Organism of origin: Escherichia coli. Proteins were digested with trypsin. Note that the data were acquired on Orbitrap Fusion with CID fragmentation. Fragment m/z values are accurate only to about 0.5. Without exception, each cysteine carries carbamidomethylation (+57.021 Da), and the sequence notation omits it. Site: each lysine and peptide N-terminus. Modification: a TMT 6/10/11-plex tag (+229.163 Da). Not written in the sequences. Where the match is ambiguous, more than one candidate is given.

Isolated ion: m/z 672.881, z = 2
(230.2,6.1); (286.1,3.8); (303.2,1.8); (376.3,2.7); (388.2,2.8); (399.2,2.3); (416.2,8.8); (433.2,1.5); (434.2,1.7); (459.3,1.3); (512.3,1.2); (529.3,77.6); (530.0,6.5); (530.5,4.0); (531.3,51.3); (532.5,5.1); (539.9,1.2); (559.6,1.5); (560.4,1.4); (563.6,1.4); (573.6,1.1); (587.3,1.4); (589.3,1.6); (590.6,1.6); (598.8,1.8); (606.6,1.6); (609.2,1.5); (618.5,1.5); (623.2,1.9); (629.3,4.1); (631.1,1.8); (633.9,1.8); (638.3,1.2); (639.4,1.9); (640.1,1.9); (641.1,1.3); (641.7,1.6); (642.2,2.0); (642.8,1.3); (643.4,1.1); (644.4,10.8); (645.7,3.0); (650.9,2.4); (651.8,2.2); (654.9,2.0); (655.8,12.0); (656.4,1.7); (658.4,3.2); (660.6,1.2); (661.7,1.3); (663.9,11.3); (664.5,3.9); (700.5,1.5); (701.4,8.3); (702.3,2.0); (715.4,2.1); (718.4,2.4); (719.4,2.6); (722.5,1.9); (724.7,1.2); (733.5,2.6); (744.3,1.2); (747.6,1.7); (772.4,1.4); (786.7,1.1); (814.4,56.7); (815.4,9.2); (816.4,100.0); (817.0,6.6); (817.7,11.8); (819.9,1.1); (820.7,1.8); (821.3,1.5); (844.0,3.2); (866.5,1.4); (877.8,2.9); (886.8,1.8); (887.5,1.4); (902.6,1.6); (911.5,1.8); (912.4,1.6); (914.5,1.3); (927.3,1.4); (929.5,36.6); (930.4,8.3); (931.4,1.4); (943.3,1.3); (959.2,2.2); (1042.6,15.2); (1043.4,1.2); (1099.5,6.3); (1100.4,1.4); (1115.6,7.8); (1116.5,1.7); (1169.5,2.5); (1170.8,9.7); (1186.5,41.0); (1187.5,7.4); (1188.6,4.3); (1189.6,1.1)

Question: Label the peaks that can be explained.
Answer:
816.4  b5
529.3  y5
814.4  y8
531.3  b2
929.5  y9
1042.6  b7
663.9  parent-H2O^2
644.4  b3 or y6
1170.8  b9
815.4  y8 13C
416.2  b1 or y4
930.4  y9 13C
701.4  b4 or y7
1099.5  b8
532.5  b2 13C
286.1  y3-NH3
388.2  a1
399.2  y4-NH3
1100.4  b8 13C
1043.4  b7 13C

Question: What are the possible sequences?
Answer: WDLGDIIGAR
Chance of being right: 0.99

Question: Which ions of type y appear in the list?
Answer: y5, y8 and y9.

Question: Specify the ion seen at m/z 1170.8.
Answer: m/z 1170.8 is labelled b9, which refers to the first 9 residues (WDLGDIIGA), charge 1+.

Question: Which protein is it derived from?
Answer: Lysine--tRNA ligase, heat inducible (lysU, P0A8N6), residues 116 to 125.